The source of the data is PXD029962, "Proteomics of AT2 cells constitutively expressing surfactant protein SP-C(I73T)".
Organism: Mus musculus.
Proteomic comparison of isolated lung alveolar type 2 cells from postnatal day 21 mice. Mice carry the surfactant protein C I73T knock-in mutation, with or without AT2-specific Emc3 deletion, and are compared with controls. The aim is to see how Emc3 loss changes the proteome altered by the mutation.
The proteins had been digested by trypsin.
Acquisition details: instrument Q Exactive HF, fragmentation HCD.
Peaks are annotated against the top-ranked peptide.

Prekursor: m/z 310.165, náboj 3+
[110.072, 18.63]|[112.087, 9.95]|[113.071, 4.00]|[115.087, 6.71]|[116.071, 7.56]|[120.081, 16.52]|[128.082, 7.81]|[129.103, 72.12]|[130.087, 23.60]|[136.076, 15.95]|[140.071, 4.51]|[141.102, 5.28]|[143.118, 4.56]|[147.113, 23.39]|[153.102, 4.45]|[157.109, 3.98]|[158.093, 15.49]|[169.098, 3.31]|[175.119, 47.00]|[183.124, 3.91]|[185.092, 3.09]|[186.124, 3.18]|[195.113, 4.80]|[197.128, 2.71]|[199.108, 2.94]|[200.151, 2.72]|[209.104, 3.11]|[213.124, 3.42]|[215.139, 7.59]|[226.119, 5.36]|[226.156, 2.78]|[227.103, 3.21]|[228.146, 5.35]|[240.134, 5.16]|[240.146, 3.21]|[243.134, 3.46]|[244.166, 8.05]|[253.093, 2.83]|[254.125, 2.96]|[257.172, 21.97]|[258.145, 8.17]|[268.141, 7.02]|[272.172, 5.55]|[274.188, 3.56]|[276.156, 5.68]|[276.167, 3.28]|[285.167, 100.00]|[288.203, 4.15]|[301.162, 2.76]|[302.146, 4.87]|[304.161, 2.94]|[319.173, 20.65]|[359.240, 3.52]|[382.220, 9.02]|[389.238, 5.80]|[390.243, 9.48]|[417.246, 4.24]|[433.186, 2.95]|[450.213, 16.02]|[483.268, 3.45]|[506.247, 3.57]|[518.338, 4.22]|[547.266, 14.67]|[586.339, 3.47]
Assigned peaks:
| m/z | ion |
|---|---|
| 175.119 | y1 |
| 319.173 | y3 |
| 450.213 | y4 |
| 547.266 | y5 |
| 228.146 | b2 |
| 285.167 | b3 |
| 382.220 | b4 |
| 157.109 | y1-H2O |
| 158.093 | y1-NH3 |
| 301.162 | y3-H2O |
| 302.146 | y3-NH3 |
| 433.186 | y4-NH3 |
| 268.141 | b3-NH3 |
| 200.151 | a2 |
| 257.172 | a3 |
| 304.161 | precursor-H2O³⁺ |
| 195.113 | int(PP) |
| 226.119 | int(AGP) |
| 112.087 | immonium R-NH3 |
Peptide: RAGPPMGSR (confidence 99%)
Theoretical neutral mass: 927.4709 Da
Explained intensity: 46%
Bonds covered: 6 of 8
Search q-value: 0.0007
Neutral mass: 927.473 Da
Order taken from the database: R1-A2, G7-S8